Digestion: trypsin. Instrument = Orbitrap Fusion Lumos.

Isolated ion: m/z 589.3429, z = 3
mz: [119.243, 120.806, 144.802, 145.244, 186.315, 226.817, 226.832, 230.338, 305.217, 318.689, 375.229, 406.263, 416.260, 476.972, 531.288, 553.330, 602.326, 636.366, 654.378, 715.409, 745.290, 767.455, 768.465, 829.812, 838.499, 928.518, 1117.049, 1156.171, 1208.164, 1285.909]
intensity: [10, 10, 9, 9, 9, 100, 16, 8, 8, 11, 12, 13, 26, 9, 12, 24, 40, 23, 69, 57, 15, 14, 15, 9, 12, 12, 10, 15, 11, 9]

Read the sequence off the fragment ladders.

The neutral mass of the precursor (m/z 589.3429, 3+) is 1765.007 Da.

From the C-terminus, the y series, with water plus one proton (19.018) as its origin:
y? 416.260: +397.242 = an open gap
y? 531.288: +115.028 = D
y? 602.326: +71.038 = A
y? 715.409: +113.083 = L/I
y? 928.518: +213.109 = possibly G + R, or N + V (order not shown)
Intact peptide (MH+) less the final y ion: 837.50 = an open gap

We read the b series from the N-terminus, starting from a proton (1.007):
b1 406.263: +405.256 = T with the terminal +304.21
b2 553.330: +147.067 = F
b3 654.378: +101.048 = T
b4 767.455: +113.077 = L/I
b5 838.499: +71.044 = A

The steps fix [+304.2071]-TFTLA[213.109]LAD[397.242], where a mass stands for residues that they leave open. L is written for L/I.

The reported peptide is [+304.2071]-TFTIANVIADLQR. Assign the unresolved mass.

NV accounts for the 213.109 gap (calc. 213.111).
LQR accounts for the 397.242 gap (calc. 397.244).
Peptide mass: 1765.006 Da (calculated).

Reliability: 99%
Marked peaks: b1 (406.263), y3 (416.260), y4 (531.288), b2 (553.330), y5 (602.326), b3-H2O (636.366), b3 (654.378), y6 (715.409), b4 (767.455), b5 (838.499), y8 (928.518)